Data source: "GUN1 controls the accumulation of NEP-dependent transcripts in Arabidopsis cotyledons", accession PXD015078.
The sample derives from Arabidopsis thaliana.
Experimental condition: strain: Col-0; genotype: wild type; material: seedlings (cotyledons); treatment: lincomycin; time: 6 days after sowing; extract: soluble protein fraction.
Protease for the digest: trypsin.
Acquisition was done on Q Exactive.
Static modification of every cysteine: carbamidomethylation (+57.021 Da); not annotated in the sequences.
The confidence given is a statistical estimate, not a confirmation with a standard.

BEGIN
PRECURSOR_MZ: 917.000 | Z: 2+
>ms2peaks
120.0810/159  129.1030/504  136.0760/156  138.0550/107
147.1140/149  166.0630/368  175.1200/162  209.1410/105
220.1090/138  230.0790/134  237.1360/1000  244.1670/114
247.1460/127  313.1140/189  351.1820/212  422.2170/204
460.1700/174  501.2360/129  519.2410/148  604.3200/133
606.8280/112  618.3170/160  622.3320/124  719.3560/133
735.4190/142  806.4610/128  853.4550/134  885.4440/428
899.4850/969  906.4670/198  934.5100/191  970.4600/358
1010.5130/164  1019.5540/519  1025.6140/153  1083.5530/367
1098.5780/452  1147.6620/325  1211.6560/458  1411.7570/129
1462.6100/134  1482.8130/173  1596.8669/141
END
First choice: VHNASLIAQPALVENEK (0.99)
Mods: none
Share of listed intensity explained: 55%
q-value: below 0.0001
Neutral mass: 1831.985 Da
Stretches of unproven order: V1-H2, S5-L6, P10-L12, E14-E16
Annotation: 129.1030: y1-H2O; 147.1140: y1; 209.1410: a2; 237.1360: b2; 351.1820: b3; 422.2170: b4; 501.2360: y4-H2O; 519.2410: y4; 604.3200: b6-H2O; 618.3170: y5; 622.3320: b6; 735.4190: b7; 806.4610: b8; 899.4850: y8; 934.5100: b9; 1010.5130: y9-NH3; 1098.5780: y10; 1211.6560: y11; 1411.7570: y13; 1482.8130: y14; 1596.8669: y15